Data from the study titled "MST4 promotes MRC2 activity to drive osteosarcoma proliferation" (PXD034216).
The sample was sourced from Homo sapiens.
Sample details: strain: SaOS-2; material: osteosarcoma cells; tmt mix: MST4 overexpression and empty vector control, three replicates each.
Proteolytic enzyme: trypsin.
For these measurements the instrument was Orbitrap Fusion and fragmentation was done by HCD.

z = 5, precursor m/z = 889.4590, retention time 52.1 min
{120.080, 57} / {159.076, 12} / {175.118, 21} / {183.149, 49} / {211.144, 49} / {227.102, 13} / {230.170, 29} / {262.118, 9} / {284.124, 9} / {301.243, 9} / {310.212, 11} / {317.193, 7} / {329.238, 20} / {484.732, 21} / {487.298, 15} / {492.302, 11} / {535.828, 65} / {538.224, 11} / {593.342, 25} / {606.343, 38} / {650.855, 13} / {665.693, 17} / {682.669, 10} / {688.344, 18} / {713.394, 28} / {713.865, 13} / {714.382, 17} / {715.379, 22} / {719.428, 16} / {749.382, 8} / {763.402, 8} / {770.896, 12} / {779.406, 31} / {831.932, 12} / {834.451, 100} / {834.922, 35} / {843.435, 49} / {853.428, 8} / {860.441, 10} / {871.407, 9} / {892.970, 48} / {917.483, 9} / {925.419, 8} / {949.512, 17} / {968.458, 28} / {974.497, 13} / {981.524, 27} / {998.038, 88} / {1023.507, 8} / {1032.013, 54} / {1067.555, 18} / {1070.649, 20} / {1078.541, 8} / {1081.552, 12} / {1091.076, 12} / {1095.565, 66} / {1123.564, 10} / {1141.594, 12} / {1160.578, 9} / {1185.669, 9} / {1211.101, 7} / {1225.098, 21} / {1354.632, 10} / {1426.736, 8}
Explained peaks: y1+ = 175.12, y3+ = 317.19, y5+ = 487.30, y7+ = 713.39, y8+ = 1070.65, y8++ = 535.83, y9+ = 1185.67, y9++ = 593.34, y10++ = 650.86, y11++ = 715.38, y12++ = 779.41, y13++ = 843.44, y14++ = 892.97, y15++ = 949.51, y16++ = 998.04, y16+++ = 665.69, y18++ = 1091.08, y19++ = 1141.59, b1+ = 329.24, b2+ = 492.30, b3+ = 606.34, b4+ = 719.43, b5+ = 834.45, b6+ = 981.52, b7+ = 1095.57, b10+ = 1426.74, b10++ = 713.87, b11++ = 763.40, b12++ = 831.93, b13++ = 860.44, b15++ = 974.50, b16++ = 1032.01, b16+++ = 688.34, b17++ = 1081.55, b19++ = 1160.58, b20++ = 1225.10, y12-NH3++ = 770.90, y13-NH3++ = 834.92, b7-NH3+ = 1078.54, b16-NH3++ = 1023.51, b18-NH3++ = 1123.56, a1+ = 301.24, internal TG = 159.08, internal PL-CO = 183.15, internal PL = 211.14, internal EP = 227.10, internal FN = 262.12, internal GEP = 284.12, internal PLV = 310.21, imm. F = 120.08, tag ion = 230.17
Proposed peptide: (tmt)-VYNLDFNPPHVHGIDDVTGEPLVQQEDDK(tmt)PEAVAAR (high)
Theoretical neutral mass: 4442.2548 Da | Share of listed intensity explained: 89% | Backbone bonds with an ion: 29 of 35 | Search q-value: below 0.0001 | Protein: Adenylate kinase 4, mitochondrial (AK4, P27144) | Location: 135-170 | Organism: Homo sapiens | Precursor neutral mass: 4442.259 Da | Stretches of unproven order: P8-H10, I14-D15, P30-E31, A32-V33